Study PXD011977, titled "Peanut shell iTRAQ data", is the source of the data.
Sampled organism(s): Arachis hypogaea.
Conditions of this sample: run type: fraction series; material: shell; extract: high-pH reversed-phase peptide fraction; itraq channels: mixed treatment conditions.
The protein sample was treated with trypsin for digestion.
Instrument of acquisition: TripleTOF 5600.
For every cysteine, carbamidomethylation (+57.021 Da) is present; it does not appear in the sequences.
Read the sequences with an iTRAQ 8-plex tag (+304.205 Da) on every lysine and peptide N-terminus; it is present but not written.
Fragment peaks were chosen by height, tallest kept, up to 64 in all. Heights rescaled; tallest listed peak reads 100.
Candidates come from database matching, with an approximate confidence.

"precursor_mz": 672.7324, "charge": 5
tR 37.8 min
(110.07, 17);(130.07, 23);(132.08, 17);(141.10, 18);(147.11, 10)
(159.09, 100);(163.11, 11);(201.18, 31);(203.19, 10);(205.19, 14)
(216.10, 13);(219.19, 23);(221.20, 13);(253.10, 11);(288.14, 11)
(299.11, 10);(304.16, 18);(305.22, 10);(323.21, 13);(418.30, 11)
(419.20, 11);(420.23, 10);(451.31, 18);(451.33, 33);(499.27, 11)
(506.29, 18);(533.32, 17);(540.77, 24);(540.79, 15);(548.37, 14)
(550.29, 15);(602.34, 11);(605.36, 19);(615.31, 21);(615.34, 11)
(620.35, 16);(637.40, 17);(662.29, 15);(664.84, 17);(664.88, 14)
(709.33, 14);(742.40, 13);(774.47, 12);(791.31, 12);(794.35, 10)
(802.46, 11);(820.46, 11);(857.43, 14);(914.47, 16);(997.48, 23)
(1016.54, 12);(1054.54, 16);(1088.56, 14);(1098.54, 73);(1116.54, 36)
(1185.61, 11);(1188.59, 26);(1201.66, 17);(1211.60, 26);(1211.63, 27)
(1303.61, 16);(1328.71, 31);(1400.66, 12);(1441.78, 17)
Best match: SGGVHDGTTIVLWEWNN[Deamidated]GDNQHWK, probable
Modifications: deamidation on N17 | Chemical formula: C136[13C]14H219N41[15N]2O45 | Bonds covered: 16 of 23 | Measured neutral mass: 3358.626 Da
Peak identities: 110.07 Imm-H | 159.09 Imm-W | 420.23 b6-H2O++ | 451.31 y1 | 506.29 b3 | 605.36 b4 | 615.31 b10++ | 637.40 y2 | 664.84 b11++ | 709.33 y9++ | 742.40 b5 | 774.47 y3 | 857.43 b6 | 914.47 b7 | 997.48 b8-H2O | 1016.54 y5 | 1098.54 b9-H2O | 1116.54 b9 | 1188.59 y7 | 1211.63 b10-H2O | 1303.61 y8 | 1328.71 b11 | 1400.66 y9-NH3 | 1441.78 b12